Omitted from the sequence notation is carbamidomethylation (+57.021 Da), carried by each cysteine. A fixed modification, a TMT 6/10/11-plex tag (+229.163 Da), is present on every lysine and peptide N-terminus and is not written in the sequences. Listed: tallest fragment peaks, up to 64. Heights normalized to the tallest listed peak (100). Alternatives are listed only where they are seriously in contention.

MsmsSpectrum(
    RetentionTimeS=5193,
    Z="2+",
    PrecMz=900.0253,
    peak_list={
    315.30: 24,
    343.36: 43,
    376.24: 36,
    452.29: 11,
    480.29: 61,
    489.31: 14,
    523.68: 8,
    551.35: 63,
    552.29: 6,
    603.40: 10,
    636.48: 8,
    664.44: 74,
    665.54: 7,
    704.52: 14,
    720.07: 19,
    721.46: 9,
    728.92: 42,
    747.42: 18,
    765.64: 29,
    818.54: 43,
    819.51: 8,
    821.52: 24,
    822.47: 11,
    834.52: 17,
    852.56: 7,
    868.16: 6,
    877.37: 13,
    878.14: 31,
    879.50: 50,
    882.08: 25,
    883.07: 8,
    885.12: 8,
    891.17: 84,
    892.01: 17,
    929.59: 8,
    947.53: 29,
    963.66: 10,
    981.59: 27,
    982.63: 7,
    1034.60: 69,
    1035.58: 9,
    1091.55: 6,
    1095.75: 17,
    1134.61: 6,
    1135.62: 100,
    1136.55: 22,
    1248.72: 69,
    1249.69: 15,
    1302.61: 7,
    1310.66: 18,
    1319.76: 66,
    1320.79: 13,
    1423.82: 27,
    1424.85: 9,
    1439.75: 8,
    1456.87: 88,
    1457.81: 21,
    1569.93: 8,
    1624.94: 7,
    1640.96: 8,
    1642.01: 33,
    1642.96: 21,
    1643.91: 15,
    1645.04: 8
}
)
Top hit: IHALTSENTNLK, 0.99
Mods: only the fixed ones
Calculated monoisotopic mass: 1798.0354 Da
Share of listed intensity explained: 80%
Bond coverage: 11 of 11
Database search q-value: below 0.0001
Source protein: Uveal autoantigen with coiled-coil domains and ankyrin repeats (UACA, Q9BZF9)
Residues: 841-852
Species: Homo sapiens
Residues whose order the peaks leave open: none
Fragment assignments: 315.30 a1, 343.36 b1, 376.24 y1, 452.29 a2, 480.29 b2, 489.31 y2, 551.35 b3, 552.29 b3 isotope, 603.40 y3, 636.48 a4, 664.44 b4, 665.54 b4 isotope, 704.52 y4, 720.07 y11-H2O++, 728.92 y11++, 747.42 b5-H2O, 765.64 b5, 818.54 y5, 819.51 y5 isotope, 834.52 b6-H2O, 852.56 b6, 891.17 prec-H2O++, 929.59 y6-H2O, 947.53 y6, 963.66 b7-H2O, 981.59 b7, 982.63 b7 isotope, 1034.60 y7, 1035.58 y7 isotope, 1095.75 b8, 1135.62 y8, 1136.55 y8 isotope, 1248.72 y9, 1249.69 y9 isotope, 1302.61 y10-NH3, 1310.66 b10, 1319.76 y10, 1320.79 y10 isotope, 1423.82 b11, 1424.85 b11 isotope, 1439.75 y11-NH3, 1456.87 y11, 1457.81 y11 isotope

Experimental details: Sample origin: Homo sapiens. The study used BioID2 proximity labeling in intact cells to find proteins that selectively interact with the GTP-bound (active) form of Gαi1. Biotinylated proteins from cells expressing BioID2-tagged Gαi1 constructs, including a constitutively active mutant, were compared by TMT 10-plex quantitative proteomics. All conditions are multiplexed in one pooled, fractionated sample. The enzyme used for digestion was trypsin. Fragment spectra were generated by CID and measured on Orbitrap Fusion. Fragments were measured at unit resolution, so match them within 0.5 m/z.